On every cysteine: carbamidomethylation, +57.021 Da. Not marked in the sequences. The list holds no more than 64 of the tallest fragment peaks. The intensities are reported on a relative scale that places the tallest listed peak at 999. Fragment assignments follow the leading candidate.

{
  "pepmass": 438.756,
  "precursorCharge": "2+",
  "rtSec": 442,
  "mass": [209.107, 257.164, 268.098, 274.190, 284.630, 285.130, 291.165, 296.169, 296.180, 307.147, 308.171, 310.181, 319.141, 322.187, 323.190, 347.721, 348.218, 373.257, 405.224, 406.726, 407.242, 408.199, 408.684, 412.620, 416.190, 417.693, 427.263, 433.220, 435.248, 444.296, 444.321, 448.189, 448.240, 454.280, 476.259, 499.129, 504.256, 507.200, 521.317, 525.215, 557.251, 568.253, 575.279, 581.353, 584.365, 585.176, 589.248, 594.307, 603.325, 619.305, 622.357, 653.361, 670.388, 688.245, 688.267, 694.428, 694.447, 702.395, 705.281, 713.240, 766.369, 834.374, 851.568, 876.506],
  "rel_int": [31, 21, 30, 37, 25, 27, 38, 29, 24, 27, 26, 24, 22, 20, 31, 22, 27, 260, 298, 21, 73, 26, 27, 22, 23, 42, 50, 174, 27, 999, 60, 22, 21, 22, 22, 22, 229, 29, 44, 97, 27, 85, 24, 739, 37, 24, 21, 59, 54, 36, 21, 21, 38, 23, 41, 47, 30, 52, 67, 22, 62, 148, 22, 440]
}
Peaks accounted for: y2-NH3 257.164; y2 274.190; internal HAV 308.171; internal ALH 322.187; y6++ 347.721; y3 373.257; a4 405.224; internal HAVV 407.242; b4-NH3 416.190; y4-NH3 427.263; b4 433.220; y4 444.296; a5 476.259; b5 504.256; y5 581.353; b6 603.325; y6 694.428; b7 702.395; precursor 876.506
Top hit: (pyro)-QALHAVVR - 99%
Modified residues: cyclisation to pyroglutamate on the N-terminus | Chemical formula: C39H65N13O10 | Bonds covered: 6 of 7

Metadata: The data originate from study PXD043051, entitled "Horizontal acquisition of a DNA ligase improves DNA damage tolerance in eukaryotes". The biological material was derived from Adineta vaga. Recorded for this sample: material: whole animal soluble protein extract. Protein cleavage by trypsin. Source instrument: timsTOF Pro.